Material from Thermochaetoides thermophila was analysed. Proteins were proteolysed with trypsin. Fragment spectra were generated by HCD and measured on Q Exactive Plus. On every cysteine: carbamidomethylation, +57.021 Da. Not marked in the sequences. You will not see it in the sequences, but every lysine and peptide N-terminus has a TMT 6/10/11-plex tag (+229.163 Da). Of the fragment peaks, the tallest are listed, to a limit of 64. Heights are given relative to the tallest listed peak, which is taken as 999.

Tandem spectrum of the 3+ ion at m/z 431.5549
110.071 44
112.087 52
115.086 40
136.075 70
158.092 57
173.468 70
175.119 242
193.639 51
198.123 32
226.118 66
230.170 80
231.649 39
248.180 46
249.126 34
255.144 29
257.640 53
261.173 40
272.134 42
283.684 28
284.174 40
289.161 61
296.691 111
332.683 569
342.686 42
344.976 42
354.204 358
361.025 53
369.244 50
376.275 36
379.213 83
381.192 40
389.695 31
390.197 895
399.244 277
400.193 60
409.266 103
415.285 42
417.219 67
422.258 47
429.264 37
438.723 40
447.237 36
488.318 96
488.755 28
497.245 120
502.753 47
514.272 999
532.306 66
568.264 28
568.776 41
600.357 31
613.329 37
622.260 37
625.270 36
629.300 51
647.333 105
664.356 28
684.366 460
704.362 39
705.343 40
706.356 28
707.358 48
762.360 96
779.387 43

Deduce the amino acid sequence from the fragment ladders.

The neutral mass calculated from the precursor m/z 431.5549 and charge 3+ is 1291.643 Da.

y fragments, read from the C-terminus, starting with one water and one proton (19.018):
y1 175.119: +156.101 = R
y2 289.161: +114.042 = N
y3 417.219: +128.058 = Q
y4 514.272: +97.053 = P
y5 629.300: +115.028 = D
Interval from the last y ion to the full peptide (MH+): 663.35 = a gap of unknown composition

b ions: N-terminus first, starting mass one proton (1.007):
b? 664.356: +663.349 = a gap of unknown composition
b? 779.387: +115.031 = D

From these steps alone: [663.349]DPQNR.

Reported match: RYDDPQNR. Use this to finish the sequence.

663.349 = (tmt)-RYD (calculated 663.354)
Its calculated mass is 1291.647 Da, and the precursor gives 1291.643.

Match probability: 99%
Labelled peaks: {"514.272": "y4", "390.197": "b4++", "332.683": "b3++", "175.119": "y1", "497.245": "y4-NH3", "647.333": "b3-NH3", "762.360": "b4-NH3", "230.170": "cleaved tag", "136.075": "immonium Y", "417.219": "y3", "532.306": "b2-NH3", "226.118": "internal PQ", "289.161": "y2", "400.193": "y3-NH3", "158.092": "y1-NH3", "257.640": "y4++", "112.087": "immonium R-NH3", "193.639": "b1++", "629.300": "y5", "502.753": "b6++", "779.387": "b4", "272.134": "y2-NH3", "438.723": "b5++", "381.192": "b4-H2O++", "249.126": "y4-NH3++", "198.123": "internal PQ-CO", "664.356": "b3"}